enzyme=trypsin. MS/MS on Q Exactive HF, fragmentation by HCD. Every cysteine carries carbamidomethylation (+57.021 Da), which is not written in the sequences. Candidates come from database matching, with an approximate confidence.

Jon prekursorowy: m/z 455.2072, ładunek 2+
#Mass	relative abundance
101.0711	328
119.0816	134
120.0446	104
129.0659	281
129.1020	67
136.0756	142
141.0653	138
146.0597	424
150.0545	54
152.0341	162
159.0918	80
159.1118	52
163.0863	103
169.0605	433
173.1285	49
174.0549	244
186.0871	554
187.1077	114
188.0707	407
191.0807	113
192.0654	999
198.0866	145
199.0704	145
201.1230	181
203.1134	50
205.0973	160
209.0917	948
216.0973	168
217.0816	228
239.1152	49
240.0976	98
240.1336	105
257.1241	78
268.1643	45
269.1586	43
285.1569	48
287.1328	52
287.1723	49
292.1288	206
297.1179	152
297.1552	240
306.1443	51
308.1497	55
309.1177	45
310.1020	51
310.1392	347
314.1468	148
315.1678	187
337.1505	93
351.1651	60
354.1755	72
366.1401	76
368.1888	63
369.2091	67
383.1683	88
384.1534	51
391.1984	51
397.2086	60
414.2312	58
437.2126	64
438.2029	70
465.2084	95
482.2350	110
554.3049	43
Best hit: unassigned